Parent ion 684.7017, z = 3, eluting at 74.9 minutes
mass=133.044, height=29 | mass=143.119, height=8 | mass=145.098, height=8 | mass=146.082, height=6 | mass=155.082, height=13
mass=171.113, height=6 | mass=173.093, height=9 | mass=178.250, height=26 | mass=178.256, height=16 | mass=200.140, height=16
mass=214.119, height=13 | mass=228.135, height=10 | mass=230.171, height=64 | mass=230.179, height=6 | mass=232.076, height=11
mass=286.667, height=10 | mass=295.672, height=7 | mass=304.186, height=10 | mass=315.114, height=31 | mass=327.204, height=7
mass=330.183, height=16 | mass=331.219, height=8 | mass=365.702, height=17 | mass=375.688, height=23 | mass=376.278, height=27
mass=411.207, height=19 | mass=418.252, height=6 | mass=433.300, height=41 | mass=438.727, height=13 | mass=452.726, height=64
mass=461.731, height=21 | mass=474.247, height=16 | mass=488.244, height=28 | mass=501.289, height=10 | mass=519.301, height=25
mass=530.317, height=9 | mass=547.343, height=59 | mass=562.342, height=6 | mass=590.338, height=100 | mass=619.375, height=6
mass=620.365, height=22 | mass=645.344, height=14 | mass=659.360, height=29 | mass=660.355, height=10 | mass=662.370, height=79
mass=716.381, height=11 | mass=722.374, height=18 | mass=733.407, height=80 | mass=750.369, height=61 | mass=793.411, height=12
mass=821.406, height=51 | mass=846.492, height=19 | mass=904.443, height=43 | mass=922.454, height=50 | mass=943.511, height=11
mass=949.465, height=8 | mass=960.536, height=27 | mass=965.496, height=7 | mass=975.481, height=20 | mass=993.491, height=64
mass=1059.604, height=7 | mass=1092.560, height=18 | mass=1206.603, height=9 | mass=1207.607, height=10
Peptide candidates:
  (tmt)-TSTAC(cam)ATAVNLADNGK(tmt): 99%
PTMs: a TMT 6/10/11-plex tag on the N-terminus, carbamidomethylation on C5 and a TMT 6/10/11-plex tag on K16
Formula: C79[13C]8H148N22[15N]2O30S
Calculated mass: 2051.0723 Da
Precursor mass error: +5.3 ppm
Bond coverage: 15 of 15
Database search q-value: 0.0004
Protein match: Arsenite-activated ATPase ArsA (Dhaf_1189, B8G132)
Organism: Desulfitobacterium hafniense
Neutral mass: 2051.083 Da
Peak identities: imm C(cam) = 133.044 | internal AV-CO = 143.119 | internal TA-CO = 145.098 | internal TA-H2O = 155.082 | internal AV = 171.113 | internal TA = 173.093 | internal NL-CO = 200.140 | internal VN = 214.119 | internal NL = 228.135 | cleaved tag = 230.171 | internal AC(cam) = 232.076 | internal VNL = 327.204 | b1 = 331.219 | y1 = 376.278 | b2 = 418.252 | y2 = 433.300 | b3-H2O = 501.289 | b3 = 519.301 | y3-NH3 = 530.317 | y3 = 547.343 | a4 = 562.342 | b4 = 590.338 | y4-NH3 = 645.344 | y4 = 662.370 | y5-NH3 = 716.381 | a5 = 722.374 | y5 = 733.407 | b5 = 750.369 | a6 = 793.411 | b6 = 821.406 | y6 = 846.492 | b7-H2O = 904.443 | b7 = 922.454 | y7-NH3 = 943.511 | y7 = 960.536 | a8 = 965.496 | b8-H2O = 975.481 | b8 = 993.491 | y8 = 1059.604 | b9 = 1092.560 | b10 = 1206.603 | b10 M+1 = 1207.607

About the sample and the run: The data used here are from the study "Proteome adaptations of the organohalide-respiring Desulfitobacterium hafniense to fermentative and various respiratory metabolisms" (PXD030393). The sample derives from Desulfitobacterium hafniense DCB-2. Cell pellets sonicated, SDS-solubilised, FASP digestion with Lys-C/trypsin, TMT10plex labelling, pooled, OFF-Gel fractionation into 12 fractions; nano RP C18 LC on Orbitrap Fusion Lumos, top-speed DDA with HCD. Sample details: strain: DCB-2; material: cells; extract: OFF-Gel peptide fraction; fraction: 06. The proteins had been digested by trypsin. Fragmentation: HCD; instrument: Orbitrap Fusion Lumos.